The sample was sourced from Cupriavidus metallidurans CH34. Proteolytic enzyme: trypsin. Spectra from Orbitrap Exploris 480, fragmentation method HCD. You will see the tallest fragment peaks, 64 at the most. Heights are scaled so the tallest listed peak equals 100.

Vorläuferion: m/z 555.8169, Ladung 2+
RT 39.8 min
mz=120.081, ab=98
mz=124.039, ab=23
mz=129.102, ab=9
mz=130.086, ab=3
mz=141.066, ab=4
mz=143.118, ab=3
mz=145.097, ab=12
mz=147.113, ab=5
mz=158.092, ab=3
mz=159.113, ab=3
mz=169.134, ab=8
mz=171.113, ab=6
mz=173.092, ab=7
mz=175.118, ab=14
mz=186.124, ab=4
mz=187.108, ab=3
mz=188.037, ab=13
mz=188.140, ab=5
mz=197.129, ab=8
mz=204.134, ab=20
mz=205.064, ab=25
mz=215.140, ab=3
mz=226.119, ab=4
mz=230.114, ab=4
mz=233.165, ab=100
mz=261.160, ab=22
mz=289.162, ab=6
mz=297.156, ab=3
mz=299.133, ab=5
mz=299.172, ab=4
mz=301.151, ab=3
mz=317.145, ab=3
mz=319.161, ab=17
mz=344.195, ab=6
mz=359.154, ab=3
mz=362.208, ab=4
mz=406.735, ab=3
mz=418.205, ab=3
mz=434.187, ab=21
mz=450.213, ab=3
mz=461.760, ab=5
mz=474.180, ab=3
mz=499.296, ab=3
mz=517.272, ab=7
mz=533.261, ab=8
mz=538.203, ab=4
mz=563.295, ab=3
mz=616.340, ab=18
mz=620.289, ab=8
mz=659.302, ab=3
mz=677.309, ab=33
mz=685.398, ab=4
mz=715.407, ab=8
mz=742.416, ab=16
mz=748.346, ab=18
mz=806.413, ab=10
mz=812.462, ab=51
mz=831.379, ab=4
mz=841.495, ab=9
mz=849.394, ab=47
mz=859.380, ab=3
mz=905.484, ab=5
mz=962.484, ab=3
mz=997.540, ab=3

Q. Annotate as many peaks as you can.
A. 175.118 = y1 +R, 289.162 = y2 +N, 418.205 = y3 +E, 517.272 = y4 +V, 616.340 = y5 +V, 715.407 = y6 +V, 812.462 = y7 +P, 406.735 = y7^2, 997.540 = y9 +GQ, 171.113 = b2 +LG, 299.172 = b3 +Q, 158.092 = y1-NH3, 461.760 = y8-H2O^2, 143.118 = a2

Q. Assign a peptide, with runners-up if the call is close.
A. LGQPVVVENR
ID confidence: highly likely
Next best: IGQPVVVENR - less likely